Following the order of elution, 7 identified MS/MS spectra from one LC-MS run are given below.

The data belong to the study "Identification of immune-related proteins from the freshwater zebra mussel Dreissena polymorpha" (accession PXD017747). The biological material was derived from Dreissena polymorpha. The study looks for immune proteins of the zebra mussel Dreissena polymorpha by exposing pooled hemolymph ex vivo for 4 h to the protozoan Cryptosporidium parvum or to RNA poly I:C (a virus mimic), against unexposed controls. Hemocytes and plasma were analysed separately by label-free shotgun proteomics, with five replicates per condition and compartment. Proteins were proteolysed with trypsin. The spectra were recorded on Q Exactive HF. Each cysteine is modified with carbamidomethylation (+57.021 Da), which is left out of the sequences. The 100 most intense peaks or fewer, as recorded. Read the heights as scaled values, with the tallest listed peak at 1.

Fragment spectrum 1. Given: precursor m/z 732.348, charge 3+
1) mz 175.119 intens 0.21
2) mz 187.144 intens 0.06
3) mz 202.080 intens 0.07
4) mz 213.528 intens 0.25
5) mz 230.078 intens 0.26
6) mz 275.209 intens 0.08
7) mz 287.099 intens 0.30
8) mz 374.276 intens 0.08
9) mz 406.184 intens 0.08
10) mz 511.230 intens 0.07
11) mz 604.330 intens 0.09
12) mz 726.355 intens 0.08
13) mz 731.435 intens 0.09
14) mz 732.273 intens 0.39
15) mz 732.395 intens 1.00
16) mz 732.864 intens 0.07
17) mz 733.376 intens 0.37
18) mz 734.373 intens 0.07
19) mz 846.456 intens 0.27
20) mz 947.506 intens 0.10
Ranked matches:
1. NDGIKESTDSSNTIEDDVKK, probability 0.90
Molecular formula: C88H147N25O40 | Theoretical neutral mass: 2194.0237 Da | Explained intensity: 33% | Precursor neutral mass: 2194.022 Da
Ions assigned:
202.080	a2
230.078	b2
275.209	y2
287.099	b3
374.276	y3
604.330	y5
726.355	y13 2+
846.456	y7
947.506	y8

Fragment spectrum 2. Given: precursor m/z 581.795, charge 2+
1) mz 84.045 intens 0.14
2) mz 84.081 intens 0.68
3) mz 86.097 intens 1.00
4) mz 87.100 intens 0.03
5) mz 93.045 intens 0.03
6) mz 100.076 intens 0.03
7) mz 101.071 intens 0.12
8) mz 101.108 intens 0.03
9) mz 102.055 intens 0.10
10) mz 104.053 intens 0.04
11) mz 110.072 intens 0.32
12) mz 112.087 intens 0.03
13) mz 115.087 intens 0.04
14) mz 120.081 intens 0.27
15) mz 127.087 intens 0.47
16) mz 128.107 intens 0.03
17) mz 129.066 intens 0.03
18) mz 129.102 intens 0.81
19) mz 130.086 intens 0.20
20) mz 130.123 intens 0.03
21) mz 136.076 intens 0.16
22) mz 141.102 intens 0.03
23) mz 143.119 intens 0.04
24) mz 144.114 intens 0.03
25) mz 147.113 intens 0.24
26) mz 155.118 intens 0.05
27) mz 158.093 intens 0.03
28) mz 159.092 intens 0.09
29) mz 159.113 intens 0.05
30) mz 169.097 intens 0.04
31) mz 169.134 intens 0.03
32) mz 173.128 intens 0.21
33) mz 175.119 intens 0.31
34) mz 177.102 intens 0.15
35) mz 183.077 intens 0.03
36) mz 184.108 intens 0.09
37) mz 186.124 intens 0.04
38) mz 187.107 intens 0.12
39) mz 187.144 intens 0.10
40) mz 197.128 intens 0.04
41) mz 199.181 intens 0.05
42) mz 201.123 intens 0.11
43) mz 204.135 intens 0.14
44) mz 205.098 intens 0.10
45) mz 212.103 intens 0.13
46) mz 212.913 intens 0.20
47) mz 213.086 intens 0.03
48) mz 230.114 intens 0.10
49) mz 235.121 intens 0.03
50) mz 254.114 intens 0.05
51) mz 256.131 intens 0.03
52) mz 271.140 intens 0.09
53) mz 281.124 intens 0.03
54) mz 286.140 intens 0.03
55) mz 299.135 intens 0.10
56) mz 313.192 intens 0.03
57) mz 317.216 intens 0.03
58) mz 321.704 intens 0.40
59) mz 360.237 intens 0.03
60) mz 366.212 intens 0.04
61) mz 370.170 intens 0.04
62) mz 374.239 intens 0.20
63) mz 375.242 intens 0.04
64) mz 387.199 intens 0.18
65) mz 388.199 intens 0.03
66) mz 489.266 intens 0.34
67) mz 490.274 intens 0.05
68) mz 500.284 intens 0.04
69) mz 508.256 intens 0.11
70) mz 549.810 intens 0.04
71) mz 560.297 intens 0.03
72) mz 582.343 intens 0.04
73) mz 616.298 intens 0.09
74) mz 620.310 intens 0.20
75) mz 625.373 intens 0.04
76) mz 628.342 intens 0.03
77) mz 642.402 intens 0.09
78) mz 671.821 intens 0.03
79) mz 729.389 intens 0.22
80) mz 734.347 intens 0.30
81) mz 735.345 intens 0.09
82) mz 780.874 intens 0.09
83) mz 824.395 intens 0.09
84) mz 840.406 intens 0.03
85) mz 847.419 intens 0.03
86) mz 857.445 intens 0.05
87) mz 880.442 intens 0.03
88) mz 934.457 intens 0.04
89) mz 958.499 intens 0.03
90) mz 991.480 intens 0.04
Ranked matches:
1. GFTQTQLPDR, probability 0.98
Molecular formula: C50H79N15O17 | Theoretical neutral mass: 1161.5778 Da | Explained intensity: 26% | Precursor neutral mass: 1161.575 Da
Ions assigned:
84.045	immonium Q-NH3
86.097	immonium L/I
87.100	immonium L/I M+1
101.071	immonium Q
112.087	immonium R-NH3
120.081	immonium F
158.093	y1-NH3
175.119	y1
177.102	a2
205.098	b2
370.170	y3-NH3
387.199	y3
388.199	y3 M+1
500.284	y4
628.342	y5
729.389	y6
857.445	y7
958.499	y8

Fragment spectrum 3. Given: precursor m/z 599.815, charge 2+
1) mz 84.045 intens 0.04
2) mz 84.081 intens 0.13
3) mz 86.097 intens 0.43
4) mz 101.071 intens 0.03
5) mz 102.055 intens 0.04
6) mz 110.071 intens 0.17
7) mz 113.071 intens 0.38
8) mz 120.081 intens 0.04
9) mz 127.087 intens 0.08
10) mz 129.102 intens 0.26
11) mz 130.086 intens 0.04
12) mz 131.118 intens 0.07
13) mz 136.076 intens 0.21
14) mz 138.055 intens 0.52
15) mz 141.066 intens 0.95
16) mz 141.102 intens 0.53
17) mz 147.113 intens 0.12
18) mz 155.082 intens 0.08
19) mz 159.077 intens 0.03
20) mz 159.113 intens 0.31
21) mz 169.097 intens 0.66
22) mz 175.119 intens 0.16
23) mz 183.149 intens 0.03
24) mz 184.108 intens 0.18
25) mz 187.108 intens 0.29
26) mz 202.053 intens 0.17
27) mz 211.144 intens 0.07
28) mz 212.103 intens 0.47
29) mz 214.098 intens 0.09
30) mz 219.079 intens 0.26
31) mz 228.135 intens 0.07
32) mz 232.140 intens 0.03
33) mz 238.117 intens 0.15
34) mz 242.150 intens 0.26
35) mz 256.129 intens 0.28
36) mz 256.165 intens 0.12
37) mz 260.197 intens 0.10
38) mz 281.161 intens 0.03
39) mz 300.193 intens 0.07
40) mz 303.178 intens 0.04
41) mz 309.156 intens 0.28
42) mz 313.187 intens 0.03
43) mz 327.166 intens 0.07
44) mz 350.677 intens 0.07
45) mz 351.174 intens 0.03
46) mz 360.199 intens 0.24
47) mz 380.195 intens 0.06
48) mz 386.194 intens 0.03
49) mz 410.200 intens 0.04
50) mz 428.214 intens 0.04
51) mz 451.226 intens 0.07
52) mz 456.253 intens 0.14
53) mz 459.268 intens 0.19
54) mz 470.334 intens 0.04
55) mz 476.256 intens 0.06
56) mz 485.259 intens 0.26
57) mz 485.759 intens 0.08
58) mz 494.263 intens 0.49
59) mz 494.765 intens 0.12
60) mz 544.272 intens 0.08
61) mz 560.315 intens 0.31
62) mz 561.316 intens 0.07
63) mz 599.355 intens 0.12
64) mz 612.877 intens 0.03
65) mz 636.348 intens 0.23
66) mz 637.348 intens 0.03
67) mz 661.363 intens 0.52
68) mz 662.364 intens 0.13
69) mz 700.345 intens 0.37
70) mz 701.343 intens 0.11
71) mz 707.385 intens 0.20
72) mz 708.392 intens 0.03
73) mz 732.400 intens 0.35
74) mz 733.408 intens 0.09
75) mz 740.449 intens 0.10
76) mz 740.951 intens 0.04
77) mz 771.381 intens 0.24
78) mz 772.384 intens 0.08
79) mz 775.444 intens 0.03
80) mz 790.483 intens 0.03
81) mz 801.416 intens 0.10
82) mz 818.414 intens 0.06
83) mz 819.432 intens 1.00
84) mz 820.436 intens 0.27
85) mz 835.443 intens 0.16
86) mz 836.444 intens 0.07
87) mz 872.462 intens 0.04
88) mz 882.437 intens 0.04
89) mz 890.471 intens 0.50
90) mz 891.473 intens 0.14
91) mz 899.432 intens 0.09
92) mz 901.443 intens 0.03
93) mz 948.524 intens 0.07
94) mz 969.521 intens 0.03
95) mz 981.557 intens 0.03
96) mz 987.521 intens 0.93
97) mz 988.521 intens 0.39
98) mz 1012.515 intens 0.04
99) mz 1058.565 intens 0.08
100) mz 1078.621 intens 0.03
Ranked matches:
1. SVLQAPM[+15.9949]PPSR, probability 0.98
Molecular formula: C51H87N15O16S | Theoretical neutral mass: 1197.6176 Da | Explained intensity: 22% | Precursor neutral mass: 1197.615 Da
Ions assigned:
84.045	immonium Q-NH3
86.097	immonium L/I
101.071	immonium Q
159.113	a2
169.097	b2-H2O
175.119	y1
187.108	b2
300.193	b3
350.677	y6 2+
386.194	y7 2+
456.253	y4
636.348	y6-CH4SO
637.348	y6-CH4SO M+1
700.345	y6
701.343	y6 M+1
707.385	y7-CH4SO
708.392	y7-CH4SO M+1
771.381	y7
772.384	y7 M+1
835.443	y8-CH4SO
836.444	y8-CH4SO M+1
899.432	y8
948.524	y9-CH4SO
1012.515	y9

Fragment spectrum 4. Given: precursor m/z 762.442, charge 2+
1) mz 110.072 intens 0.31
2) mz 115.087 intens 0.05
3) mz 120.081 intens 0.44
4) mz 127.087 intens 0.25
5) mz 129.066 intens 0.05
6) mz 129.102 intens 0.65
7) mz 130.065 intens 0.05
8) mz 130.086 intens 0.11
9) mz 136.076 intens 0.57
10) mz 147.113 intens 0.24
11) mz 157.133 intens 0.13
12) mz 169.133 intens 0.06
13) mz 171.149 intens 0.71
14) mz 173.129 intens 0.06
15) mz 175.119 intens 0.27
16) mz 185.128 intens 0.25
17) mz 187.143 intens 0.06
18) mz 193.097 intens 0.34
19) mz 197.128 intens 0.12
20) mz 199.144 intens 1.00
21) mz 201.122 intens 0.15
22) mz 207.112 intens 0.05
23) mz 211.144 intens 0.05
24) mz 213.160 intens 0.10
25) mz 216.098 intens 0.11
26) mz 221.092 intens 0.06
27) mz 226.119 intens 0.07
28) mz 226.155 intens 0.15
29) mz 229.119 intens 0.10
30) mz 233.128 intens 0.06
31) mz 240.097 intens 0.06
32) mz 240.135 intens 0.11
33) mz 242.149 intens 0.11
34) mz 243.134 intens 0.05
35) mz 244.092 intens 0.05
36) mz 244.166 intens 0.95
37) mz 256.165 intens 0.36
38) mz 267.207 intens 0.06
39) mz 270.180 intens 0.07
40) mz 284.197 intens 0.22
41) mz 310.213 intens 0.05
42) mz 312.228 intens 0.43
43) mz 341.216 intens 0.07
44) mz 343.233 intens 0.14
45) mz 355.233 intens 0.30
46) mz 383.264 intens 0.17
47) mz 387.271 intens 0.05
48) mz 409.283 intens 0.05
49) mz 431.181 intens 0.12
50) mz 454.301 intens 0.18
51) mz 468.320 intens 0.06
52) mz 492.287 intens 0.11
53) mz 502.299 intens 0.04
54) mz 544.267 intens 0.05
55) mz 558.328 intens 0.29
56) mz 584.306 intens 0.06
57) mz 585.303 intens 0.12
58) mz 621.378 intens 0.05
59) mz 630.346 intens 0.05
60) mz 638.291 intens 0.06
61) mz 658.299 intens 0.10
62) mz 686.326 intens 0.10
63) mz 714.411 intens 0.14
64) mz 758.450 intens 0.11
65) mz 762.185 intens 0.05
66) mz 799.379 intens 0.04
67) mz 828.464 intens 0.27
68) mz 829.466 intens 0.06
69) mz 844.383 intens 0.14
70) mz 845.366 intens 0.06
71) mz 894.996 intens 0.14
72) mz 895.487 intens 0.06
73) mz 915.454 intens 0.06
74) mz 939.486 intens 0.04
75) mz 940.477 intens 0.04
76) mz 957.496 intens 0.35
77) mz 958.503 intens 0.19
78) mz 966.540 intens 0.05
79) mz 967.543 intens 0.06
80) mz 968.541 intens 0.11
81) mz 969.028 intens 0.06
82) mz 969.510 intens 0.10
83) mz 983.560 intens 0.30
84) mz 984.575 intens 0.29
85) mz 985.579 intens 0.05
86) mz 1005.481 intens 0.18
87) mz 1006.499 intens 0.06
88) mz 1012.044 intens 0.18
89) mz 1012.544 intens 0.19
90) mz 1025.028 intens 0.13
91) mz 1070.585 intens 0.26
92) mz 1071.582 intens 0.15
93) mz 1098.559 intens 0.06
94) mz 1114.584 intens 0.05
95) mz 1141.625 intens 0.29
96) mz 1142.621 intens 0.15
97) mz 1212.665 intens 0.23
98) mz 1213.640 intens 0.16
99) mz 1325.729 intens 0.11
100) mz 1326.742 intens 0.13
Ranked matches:
1. VVLAALENGVSQVPK, probability 0.99
Molecular formula: C68H118N18O21 | Theoretical neutral mass: 1522.8719 Da | Explained intensity: 51% | Precursor neutral mass: 1522.869 Da
Ions assigned:
129.102	y1-H2O
130.086	y1-NH3
147.113	y1
171.149	a2
199.144	b2
226.155	y2-H2O
244.166	y2
256.165	int. LAA
284.197	int. VLA
312.228	b3
343.233	y3
355.233	int. VLAA
383.264	b4
454.301	b5
558.328	y5
714.411	y7
828.464	y8
829.466	y8 M+1
939.486	y9-H2O
940.477	y9-NH3
957.496	y9
958.503	y9 M+1
1070.585	y10
1071.582	y10 M+1
1141.625	y11
1142.621	y11 M+1
1212.665	y12
1325.729	y13
1326.742	y13 M+1

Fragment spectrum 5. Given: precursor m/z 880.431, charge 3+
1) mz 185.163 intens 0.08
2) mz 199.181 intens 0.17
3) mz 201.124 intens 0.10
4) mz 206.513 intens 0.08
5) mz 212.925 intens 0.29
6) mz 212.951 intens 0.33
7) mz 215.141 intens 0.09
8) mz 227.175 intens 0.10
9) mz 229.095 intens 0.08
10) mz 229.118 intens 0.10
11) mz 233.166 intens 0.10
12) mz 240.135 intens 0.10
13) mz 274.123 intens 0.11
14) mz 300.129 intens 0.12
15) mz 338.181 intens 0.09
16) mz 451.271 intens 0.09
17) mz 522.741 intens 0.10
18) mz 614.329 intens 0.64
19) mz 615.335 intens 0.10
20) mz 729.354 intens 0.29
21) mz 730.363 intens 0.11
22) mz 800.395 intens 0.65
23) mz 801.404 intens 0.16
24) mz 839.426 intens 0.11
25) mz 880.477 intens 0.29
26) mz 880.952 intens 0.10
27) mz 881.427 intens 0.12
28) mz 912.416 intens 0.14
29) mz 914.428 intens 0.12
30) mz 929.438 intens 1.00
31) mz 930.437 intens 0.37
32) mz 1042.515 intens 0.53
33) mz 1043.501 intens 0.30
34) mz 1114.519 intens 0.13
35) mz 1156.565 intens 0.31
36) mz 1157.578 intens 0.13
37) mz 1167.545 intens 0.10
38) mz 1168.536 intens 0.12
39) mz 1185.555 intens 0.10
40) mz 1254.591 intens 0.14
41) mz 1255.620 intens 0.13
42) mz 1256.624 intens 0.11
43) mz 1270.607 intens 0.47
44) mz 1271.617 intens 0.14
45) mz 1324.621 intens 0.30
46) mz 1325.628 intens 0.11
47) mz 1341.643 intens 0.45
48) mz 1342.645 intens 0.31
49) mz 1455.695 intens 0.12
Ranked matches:
1. LLSNGDQWEAAIANNLEADYLYR, probability 0.99
Molecular formula: C117H175N31O39 | Theoretical neutral mass: 2638.2663 Da | Explained intensity: 73% | Precursor neutral mass: 2638.271 Da
Ions assigned:
199.181	a2
201.124	int. LS
227.175	b2
229.095	int. NN
300.129	int. ANN
338.181	y2
451.271	y3
614.329	y4
615.335	y4 M+1
729.354	y5
730.363	y5 M+1
800.395	y6
801.404	y6 M+1
912.416	y7-NH3
929.438	y7
930.437	y7 M+1
1042.515	y8
1114.519	b10
1156.565	y9
1157.578	y9 M+1
1167.545	b11-H2O
1168.536	b11-NH3
1185.555	b11
1254.591	y22-H2O 2+
1270.607	y10
1271.617	y10 M+1
1324.621	y11-NH3
1325.628	y11-NH3 M+1
1341.643	y11
1342.645	y11 M+1

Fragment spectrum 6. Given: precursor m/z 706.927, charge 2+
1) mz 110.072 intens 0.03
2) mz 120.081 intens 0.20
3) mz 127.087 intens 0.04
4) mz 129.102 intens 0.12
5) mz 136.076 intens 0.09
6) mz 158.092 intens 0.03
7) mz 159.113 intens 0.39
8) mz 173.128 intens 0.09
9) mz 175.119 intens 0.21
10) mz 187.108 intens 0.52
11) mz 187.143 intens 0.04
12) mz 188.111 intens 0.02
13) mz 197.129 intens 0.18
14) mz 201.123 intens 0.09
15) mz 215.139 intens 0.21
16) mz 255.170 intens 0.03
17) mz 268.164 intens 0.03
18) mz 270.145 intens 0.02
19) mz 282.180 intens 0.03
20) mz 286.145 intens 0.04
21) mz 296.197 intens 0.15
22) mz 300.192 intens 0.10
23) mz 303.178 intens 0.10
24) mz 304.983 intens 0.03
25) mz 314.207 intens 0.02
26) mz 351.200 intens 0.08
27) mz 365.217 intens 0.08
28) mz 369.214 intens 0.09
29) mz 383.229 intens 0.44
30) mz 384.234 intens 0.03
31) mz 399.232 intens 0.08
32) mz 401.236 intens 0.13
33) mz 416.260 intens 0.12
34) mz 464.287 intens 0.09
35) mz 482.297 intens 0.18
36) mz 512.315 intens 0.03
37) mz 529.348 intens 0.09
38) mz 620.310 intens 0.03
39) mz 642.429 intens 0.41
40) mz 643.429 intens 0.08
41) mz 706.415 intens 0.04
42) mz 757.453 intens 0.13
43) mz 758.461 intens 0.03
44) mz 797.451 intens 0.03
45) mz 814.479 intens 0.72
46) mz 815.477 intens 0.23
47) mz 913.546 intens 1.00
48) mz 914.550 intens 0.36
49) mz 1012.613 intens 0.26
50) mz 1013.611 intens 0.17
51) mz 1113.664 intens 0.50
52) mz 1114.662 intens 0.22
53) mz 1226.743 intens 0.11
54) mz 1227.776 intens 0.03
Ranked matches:
1. SVITVVGDLLLQR, probability 0.99
Molecular formula: C63H113N17O19 | Theoretical neutral mass: 1411.8399 Da | Explained intensity: 88% | Precursor neutral mass: 1411.839 Da
Ions assigned:
158.092	y1-NH3
159.113	a2
173.128	int. TV-CO
175.119	y1
187.108	b2
187.143	int. IT-CO
188.111	b2 M+1
197.129	int. IT-H2O
201.123	int. TV
215.139	int. IT
282.180	b3-H2O
296.197	int. VIT-H2O
300.192	b3
303.178	y2
314.207	int. VIT
383.229	b4-H2O
384.234	b4-H2O M+1
399.232	y3-NH3
401.236	b4
416.260	y3
482.297	b5-H2O
512.315	y4-NH3
529.348	y4
642.429	y5
643.429	y5 M+1
757.453	y6
758.461	y6 M+1
797.451	y7-NH3
814.479	y7
815.477	y7 M+1
913.546	y8
914.550	y8 M+1
1012.613	y9
1013.611	y9 M+1
1113.664	y10
1114.662	y10 M+1
1226.743	y11

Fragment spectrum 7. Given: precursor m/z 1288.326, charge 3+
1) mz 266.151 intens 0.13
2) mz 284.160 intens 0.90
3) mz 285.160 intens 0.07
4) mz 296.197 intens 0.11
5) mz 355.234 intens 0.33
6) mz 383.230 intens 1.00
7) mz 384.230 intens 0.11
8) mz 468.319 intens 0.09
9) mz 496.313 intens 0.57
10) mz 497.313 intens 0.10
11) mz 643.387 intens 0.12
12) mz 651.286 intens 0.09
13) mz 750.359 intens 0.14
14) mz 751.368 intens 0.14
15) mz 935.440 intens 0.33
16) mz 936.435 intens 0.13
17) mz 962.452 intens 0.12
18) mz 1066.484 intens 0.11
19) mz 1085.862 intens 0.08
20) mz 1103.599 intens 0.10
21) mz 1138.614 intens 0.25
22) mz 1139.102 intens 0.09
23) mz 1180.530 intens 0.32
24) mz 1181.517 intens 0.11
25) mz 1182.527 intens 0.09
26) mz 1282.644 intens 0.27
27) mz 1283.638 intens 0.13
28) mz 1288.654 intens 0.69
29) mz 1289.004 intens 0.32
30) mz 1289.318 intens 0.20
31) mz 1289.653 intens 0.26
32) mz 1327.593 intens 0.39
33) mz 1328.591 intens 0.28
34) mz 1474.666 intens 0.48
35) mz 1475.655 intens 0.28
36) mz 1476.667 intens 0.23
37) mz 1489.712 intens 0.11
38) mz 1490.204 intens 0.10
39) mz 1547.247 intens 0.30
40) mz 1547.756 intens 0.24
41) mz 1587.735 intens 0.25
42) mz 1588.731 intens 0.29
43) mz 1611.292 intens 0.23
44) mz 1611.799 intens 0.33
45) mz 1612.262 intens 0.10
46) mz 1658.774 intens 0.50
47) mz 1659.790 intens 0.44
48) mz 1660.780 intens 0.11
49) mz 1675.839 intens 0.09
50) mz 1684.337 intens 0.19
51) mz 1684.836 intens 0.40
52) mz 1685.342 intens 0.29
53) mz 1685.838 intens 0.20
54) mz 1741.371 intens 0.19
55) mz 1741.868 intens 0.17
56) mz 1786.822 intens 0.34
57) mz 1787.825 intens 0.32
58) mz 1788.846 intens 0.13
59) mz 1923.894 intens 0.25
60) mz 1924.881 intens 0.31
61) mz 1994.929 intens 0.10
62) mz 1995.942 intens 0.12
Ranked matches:
1. SPVVIFKDADLDKVVELAHQALFFNMGQVCTAGSR, probability 0.90
Molecular formula: C172H272N46O51S2 | Theoretical neutral mass: 3861.9546 Da | Explained intensity: 70% | Precursor neutral mass: 3861.956 Da
Ions assigned:
266.151	b3-H2O
284.160	b3
285.160	b3 M+1
296.197	int. PVV
355.234	a4
383.230	b4
384.230	b4 M+1
468.319	a5
496.313	b5
497.313	b5 M+1
643.387	b6
651.286	y6
750.359	y7
935.440	y9
936.435	y9 M+1
962.452	y17 2+
1066.484	y10
1138.614	b21 2+
1180.530	y11
1282.644	parent-NH3 3+
1327.593	y12
1328.591	y12 M+1
1474.666	y13
1587.735	y14
1588.731	y14 M+1
1658.774	y15
1659.790	y15 M+1
1660.780	y15 M+2
1675.839	y30-NH3 2+
1684.337	y30 2+
1684.836	y30 2+ M+1
1685.342	y30 2+ M+2
1685.838	y30 2+ M+3
1786.822	y16
1787.825	y16 M+1
1923.894	y17
1924.881	y17 M+1
1994.929	y18
1995.942	y18 M+1